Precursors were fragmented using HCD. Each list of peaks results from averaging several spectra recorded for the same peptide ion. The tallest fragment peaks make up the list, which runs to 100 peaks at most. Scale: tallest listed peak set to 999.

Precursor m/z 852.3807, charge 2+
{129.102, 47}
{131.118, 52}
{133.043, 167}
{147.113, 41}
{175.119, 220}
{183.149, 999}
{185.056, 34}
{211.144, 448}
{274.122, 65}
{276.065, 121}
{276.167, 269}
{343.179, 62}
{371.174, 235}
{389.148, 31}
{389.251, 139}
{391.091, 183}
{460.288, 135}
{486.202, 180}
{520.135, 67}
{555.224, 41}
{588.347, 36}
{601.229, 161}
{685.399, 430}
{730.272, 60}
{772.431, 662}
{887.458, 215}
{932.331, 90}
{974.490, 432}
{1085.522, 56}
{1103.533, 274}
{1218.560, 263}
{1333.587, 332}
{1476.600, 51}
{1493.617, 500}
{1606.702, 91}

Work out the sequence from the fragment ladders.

From precursor m/z 852.3807 and charge 2+, the neutral mass comes to 1702.747 Da.

y ions in order from the C-terminus, measured from water plus a proton (19.018):
y1 175.119: +156.101 = R
y2 276.167: +101.048 = T
y3 389.251: +113.084 = L/I
y4 460.288: +71.037 = A
y5 588.347: +128.059 = Q
y6 685.399: +97.052 = P
y7 772.431: +87.032 = S
y8 887.458: +115.027 = D
y9 974.490: +87.032 = S
y10 1103.533: +129.043 = E
y11 1218.560: +115.027 = D
y12 1333.587: +115.027 = D
y ion 1493.617: +160.030 = perhaps C + G (order unknown)
y ion 1606.702: +113.085 = L/I
From: last y ion; to: whole peptide (MH+); difference: 97.05 = P

Starting from a proton (1.007), the b series reads from the N-terminus:
b2 211.144: +210.137 = perhaps L/I + P (order unknown)
b ion 371.174: +160.030 = perhaps C + G (order unknown)
b ion 486.202: +115.028 = D
b ion 601.229: +115.027 = D
b ion 730.272: +129.043 = E
b ion 932.331: +202.059 = perhaps A + M, or C + V, or D + S (order unknown)

Combined: PL[160.030 Da]DDESDSPQALTR. These steps give only the mass of each gap. Any L could be I.

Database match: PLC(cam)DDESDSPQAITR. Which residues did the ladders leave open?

C(cam) accounts for the 160.030 gap (calc. 160.031).
Total: 1702.747 Da calculated, 1702.747 Da from the precursor.

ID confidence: near certain, 99%
Peak annotations: 133.043 is Imm-C(cam) | 175.119 is y1+ | 183.149 is a2+ | 211.144 is b2+ | 274.122 is LC(cam) internal | 276.065 is C(cam)D internal | 276.167 is y2+ | 343.179 is a3+ | 371.174 is b3+ | 389.148 is LC(cam)D internal | 389.251 is y3+ | 391.091 is C(cam)DD internal | 460.288 is y4+ | 486.202 is b4+ | 520.135 is C(cam)DDE internal | 588.347 is y5+ | 601.229 is b5+ | 685.399 is y6+ | 730.272 is b6+ | 772.431 is y7+ | 887.458 is y8+ | 932.331 is b8+ | 974.490 is y9+ | 1085.522 is y10-H2O+ | 1103.533 is y10+ | 1218.560 is y11+ | 1333.587 is y12+ | 1476.600 is y13-NH3+ | 1493.617 is y13+ | 1606.702 is y14+